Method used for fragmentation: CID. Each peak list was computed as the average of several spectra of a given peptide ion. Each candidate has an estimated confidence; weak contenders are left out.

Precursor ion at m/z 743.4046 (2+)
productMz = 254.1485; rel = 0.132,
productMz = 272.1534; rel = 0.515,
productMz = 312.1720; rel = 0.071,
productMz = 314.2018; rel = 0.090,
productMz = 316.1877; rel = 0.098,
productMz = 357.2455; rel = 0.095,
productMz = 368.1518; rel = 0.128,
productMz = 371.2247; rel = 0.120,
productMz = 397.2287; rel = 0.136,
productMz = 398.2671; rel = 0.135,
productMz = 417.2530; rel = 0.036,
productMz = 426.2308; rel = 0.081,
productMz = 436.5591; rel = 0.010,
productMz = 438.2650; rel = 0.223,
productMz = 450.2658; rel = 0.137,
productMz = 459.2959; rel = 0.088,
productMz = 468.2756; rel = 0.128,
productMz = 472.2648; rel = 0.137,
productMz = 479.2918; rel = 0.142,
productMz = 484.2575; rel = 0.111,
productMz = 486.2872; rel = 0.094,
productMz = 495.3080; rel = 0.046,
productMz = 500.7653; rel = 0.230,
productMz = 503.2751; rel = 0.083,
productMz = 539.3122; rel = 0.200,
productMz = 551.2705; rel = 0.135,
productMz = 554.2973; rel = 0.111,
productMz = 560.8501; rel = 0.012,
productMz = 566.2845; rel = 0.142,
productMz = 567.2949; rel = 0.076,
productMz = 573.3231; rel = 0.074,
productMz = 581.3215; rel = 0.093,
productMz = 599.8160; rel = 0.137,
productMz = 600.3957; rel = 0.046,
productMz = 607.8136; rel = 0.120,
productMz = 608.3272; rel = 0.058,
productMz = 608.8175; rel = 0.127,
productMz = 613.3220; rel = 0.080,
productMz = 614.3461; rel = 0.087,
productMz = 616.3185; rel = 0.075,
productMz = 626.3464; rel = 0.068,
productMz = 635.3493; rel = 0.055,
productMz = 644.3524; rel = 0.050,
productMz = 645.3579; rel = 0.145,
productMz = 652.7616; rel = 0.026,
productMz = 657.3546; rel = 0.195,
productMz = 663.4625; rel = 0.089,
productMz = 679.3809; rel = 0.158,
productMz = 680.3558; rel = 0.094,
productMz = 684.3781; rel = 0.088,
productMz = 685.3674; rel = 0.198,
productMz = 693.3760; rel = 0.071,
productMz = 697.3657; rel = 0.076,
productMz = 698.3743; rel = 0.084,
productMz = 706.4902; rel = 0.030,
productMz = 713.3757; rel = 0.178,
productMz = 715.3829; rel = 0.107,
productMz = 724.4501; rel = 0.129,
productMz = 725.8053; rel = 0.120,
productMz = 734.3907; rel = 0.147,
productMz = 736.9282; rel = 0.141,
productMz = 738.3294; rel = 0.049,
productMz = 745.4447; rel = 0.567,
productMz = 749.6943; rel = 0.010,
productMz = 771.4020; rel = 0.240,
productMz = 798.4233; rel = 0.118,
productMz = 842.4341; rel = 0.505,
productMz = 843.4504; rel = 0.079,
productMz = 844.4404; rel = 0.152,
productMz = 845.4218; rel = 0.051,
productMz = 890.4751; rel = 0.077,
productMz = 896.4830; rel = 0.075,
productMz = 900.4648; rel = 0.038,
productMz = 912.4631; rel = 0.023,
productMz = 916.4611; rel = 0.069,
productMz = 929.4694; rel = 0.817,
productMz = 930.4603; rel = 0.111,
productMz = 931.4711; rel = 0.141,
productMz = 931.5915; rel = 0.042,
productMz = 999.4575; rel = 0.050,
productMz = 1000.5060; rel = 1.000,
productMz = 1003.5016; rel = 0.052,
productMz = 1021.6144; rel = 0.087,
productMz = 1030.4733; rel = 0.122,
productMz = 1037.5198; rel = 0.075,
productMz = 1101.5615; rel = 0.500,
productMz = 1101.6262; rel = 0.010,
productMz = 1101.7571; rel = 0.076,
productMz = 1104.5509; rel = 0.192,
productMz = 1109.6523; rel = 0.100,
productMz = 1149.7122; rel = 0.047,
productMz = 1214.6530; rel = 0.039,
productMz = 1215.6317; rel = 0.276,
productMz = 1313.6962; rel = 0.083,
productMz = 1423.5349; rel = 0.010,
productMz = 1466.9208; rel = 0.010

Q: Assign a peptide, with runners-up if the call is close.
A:
- TAVLTASASSLTAHR, 99%

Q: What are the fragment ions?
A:
254.1485,b3-18
272.1534,b3
312.1720,y2
314.2018,internal VLT
468.2756,b5-18
484.2575,y4
486.2872,b5
500.7653,y10^2+
539.3122,b6-18
551.2705,y11^2+
607.8136,y12^2+
626.3464,b7-18
644.3524,b7
657.3546,y13^2+
684.3781,y6
697.3657,b8-18
715.3829,b8
734.3907,parent-18^2+
771.4020,y7
842.4341,y8
843.4504,y8 13C
912.4631,y9-17
929.4694,y9
930.4603,y9 13C
1000.5060,y10
1101.5615,y11
1214.6530,y12
1313.6962,y13

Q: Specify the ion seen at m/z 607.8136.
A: m/z 607.8136 = y12^2+; the last 12 residues (LTASASSLTAHR), charge 2+.

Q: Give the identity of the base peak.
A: Identity of m/z 1000.5060: y10 - the last 10 residues (ASASSLTAHR), charge 1+.